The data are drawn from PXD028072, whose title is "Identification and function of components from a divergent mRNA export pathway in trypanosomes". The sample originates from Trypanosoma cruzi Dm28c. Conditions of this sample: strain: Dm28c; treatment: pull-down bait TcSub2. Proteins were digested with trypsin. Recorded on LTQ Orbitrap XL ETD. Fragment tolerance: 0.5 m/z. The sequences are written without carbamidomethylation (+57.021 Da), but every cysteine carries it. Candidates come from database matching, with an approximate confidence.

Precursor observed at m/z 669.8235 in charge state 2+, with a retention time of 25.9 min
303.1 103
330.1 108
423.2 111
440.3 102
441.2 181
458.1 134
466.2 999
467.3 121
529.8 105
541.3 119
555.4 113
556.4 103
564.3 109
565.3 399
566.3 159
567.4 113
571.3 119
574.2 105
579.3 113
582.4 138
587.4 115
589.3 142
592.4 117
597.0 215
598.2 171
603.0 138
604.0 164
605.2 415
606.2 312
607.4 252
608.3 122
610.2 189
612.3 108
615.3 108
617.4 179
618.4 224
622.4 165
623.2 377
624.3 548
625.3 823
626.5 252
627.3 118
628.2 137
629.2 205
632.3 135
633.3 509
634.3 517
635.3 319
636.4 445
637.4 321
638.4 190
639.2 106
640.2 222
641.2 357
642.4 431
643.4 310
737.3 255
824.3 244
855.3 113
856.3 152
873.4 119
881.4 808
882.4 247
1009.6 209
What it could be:
1) AGNSQGSTAVYQR (99%)
Modifications: none
Chemical formula: C54H87N19O21
Calculated mass: 1337.6324 Da
Explained intensity: 35%
Backbone bonds with an ion: 9 of 12
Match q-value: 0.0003
Order taken from the database: G2-S4, Q12-R13
Peaks accounted for: 303.1 y2 +QR | 466.2 y3 +Y | 565.3 y4 +V | 636.4 y5 +A | 737.3 y6 +T | 824.3 y7 +S | 881.4 y8 +G | 1009.6 y9 +Q | 634.3 y12++ +GNS | 330.1 b4 | 458.1 b5 +Q | 873.4 b10 | 855.3 b10-H2O | 856.3 b10-NH3 | 441.2 b5-NH3 or y8++ | 467.3 y3 iso1 | 566.3 y4 iso1 | 882.4 y8 iso1